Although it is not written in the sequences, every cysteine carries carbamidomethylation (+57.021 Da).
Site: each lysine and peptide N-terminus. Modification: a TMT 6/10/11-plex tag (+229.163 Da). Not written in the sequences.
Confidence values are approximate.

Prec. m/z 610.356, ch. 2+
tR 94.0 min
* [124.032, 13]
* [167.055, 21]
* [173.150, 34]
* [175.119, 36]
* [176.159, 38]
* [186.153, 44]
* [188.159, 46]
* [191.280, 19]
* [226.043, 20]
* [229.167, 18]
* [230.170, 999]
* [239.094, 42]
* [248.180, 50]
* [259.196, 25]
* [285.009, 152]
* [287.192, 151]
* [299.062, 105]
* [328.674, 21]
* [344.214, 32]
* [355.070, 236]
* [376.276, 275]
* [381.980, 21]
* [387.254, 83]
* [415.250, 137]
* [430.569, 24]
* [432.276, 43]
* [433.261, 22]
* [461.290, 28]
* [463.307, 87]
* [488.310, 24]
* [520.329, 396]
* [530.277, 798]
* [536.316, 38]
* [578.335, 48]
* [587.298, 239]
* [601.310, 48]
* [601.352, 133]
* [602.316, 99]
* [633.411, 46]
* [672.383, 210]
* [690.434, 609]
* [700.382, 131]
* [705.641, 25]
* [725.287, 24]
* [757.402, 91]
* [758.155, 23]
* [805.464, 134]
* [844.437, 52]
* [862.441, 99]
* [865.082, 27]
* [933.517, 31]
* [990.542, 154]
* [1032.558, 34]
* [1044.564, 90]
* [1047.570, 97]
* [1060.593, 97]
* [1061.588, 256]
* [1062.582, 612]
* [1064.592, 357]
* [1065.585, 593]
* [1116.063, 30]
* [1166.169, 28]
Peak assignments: 376.276 is y1; 463.307 is y2; 520.329 is y3; 633.411 is y4; 690.434 is y5; 805.464 is y6; 933.517 is y7; 287.192 is b1; 415.250 is b2; 530.277 is b3; 587.298 is b4; 700.382 is b5; 757.402 is b6; 844.437 is b7; 259.196 is a1; 387.254 is a2; 672.383 is a5; 601.352 is p-18^2; 230.170 is intact tag
Peptide call: GQDGIGSK
Match probability: 99%
Formula: C46[13C]8H92N12[15N]2O17 | Calculated monoisotopic mass: 1218.6974 Da | Share of listed intensity explained: 54% | Bond coverage: 7 of 7 | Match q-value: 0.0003 | Organism: Homo sapiens | Observed mass: 1218.697 Da | Residues the ladder does not order: none

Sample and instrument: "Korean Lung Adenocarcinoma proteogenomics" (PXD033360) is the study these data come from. The sample was taken from Homo sapiens. Sample details: material: lung tissue; clinical group: never-smoker lung adenocarcinoma without EGFR or ALK alteration; extract: tryptic peptides, high-pH reversed-phase fraction, global proteome; fraction: 11. Proteolysis was carried out with trypsin. Instrument: Q Exactive, HCD.